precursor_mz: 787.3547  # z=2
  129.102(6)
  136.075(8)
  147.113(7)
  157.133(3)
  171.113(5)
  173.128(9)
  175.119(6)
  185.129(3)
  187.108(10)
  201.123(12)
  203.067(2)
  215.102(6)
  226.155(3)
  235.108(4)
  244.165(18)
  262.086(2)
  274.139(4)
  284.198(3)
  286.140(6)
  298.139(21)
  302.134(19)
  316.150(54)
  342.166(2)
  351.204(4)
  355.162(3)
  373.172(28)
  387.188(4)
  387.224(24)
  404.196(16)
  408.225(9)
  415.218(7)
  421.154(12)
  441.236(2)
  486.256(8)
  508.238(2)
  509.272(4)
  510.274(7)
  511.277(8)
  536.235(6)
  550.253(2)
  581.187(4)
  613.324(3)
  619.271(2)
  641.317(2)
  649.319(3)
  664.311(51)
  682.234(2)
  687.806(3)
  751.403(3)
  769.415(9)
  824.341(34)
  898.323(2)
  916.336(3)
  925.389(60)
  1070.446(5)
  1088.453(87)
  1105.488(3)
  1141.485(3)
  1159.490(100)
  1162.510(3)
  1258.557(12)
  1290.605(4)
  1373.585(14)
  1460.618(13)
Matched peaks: 147.113 (y1), 244.165 (y2), 404.196 (y3), 664.311 (y5), 824.341 (y6), 925.389 (y7), 1088.453 (y8), 1159.490 (y9), 1258.557 (y10), 1373.585 (y11), 1460.618 (y12), 201.123 (b2), 316.150 (b3), 415.218 (b4), 486.256 (b5), 649.319 (b6), 129.102 (y1-H2O), 226.155 (y2-H2O), 1070.446 (y8-H2O), 1141.485 (y9-H2O), 298.139 (b3-H2O), 173.128 (a2), 387.224 (a4), 171.113 (VA internal), 187.108 (DV-CO internal), 203.067 (SD internal), 215.102 (DV internal), 235.108 (AY internal), 262.086 (TC(+57.02) internal), 286.140 (DVA internal), 302.134 (SDV internal), 373.172 (SDVA internal), 421.154 (C(+57.02)PY internal), 581.187 (C(+57.02)PYC(+57.02) internal), 136.075 (immonium Y)
Shortlist:
- ISDVAYTC(+57.02)PYC(+57.02)PK	99%
PTMs: carbamidomethylation on C8 and carbamidomethylation on C11 | Formula: C69H104N16O22S2 | Precursor mass error: -0.3 ppm | Intensity explained: 86% | Backbone bonds with an ion: 11 of 12 | Residues whose order the peaks leave open: P9-Y10

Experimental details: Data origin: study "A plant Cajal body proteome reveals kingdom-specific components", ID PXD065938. Source organism: Nicotiana benthamiana. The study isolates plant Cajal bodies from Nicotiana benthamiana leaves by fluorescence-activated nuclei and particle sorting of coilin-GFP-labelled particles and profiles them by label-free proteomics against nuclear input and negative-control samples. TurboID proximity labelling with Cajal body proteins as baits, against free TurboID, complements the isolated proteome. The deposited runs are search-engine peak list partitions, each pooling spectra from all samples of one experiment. Recorded for this sample: material: leaf nuclear fractions and isolated Cajal bodies; extract: fluorescence-activated sorted nuclei and particles, crosslink reversed; method: label-free, Orbitrap Exploris 480, top20 HCD; pooled peak list. Proteins were digested with trypsin. Fragment peaks have been charge-reduced to 1+ wherever their charge could be determined.